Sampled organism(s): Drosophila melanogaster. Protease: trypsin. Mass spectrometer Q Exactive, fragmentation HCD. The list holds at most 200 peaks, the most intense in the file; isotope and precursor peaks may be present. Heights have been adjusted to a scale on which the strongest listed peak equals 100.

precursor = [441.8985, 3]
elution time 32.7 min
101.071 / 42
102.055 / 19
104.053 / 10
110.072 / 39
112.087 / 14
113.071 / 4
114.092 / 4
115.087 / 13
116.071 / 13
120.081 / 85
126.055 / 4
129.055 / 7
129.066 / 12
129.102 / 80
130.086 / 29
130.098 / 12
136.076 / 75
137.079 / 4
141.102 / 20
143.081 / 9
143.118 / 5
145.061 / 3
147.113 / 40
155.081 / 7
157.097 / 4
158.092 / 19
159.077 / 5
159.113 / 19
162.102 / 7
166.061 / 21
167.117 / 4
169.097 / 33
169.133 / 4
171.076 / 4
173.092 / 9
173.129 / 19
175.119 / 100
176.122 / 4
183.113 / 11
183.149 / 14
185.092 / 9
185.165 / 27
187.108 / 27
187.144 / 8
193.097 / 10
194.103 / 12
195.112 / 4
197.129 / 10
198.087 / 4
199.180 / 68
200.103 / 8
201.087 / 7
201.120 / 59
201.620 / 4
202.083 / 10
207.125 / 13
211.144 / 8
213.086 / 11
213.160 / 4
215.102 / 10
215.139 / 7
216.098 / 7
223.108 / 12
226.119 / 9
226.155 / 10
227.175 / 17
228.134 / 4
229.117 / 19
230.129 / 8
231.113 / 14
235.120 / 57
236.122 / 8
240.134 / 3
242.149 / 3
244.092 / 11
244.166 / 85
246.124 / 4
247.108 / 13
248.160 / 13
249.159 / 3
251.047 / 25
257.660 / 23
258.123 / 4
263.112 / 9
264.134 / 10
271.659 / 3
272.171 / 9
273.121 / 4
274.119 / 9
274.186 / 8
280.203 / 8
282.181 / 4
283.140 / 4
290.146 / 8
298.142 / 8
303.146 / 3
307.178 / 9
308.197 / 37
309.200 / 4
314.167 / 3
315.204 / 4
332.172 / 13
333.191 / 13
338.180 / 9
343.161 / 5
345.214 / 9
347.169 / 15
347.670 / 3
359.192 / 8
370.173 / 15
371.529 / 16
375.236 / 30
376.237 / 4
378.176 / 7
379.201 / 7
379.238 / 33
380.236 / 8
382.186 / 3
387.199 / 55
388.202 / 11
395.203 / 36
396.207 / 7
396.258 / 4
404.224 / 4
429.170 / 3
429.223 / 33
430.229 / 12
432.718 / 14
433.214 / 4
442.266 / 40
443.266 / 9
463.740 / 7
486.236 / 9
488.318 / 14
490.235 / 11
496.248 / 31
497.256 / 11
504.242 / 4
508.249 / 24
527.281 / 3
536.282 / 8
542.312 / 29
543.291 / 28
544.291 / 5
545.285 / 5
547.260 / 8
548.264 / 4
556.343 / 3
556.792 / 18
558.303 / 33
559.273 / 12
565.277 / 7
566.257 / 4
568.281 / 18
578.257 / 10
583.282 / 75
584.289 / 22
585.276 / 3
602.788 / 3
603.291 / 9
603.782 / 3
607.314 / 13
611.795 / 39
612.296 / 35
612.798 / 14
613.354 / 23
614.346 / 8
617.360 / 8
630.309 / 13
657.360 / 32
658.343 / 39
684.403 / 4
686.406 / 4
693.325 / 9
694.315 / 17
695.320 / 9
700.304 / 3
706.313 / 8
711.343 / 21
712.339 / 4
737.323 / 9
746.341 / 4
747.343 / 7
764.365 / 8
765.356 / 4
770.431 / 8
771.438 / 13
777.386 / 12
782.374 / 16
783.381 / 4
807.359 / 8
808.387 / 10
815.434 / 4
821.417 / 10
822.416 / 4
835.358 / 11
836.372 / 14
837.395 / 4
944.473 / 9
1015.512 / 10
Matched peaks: [(175.119, "y_1"), (338.180, "y_2"), (395.203, "y_3"), (496.248, "y_4"), (583.282, "y_5"), (711.343, "y_6"), (782.374, "y_7"), (545.285, "y_10++"), (235.120, "b_2"), (332.172, "b_3"), (429.223, "b_4"), (542.312, "b_5"), (271.659, "b_5++"), (613.354, "b_6"), (307.178, "b_6++"), (158.092, "y_1-NH3"), (378.176, "y_3-NH3"), (565.277, "y_5-H2O"), (566.257, "y_5-NH3"), (283.140, "y_5-H2O++"), (693.325, "y_6-H2O"), (694.315, "y_6-NH3"), (347.169, "y_6-H2O++"), (764.365, "y_7-H2O"), (765.356, "y_7-NH3"), (536.282, "y_10-H2O++"), (314.167, "b_3-H2O"), (207.125, "a_2"), (282.181, "int PIA"), (308.197, "int PPI"), (101.071, "imm Q"), (110.072, "imm H"), (112.087, "imm R-NH3"), (136.076, "imm Y"), (137.079, "imm Y isotope"), (176.122, "y_1 isotope"), (236.122, "b_2 isotope"), (309.200, "int PPI isotope"), (347.670, "y_6-H2O++ isotope"), (396.207, "y_3 isotope"), (430.229, "b_4 isotope"), (497.256, "y_4 isotope"), (584.289, "y_5 isotope"), (695.320, "y_6-NH3 isotope"), (783.381, "y_7 isotope")]
Likeliest peptide: PHPPIAQSTGYR, probability 0.99
Monoisotopic mass: 1322.6731 Da | Share of listed intensity explained: 30% | Bonds covered: 10 of 11 | Source protein: Anastral spindle 2, isoform A (ana2, Q9XZ31) | Location: 287-298 | Measured neutral mass: 1322.674 Da | Residues the ladder does not order: P1-H2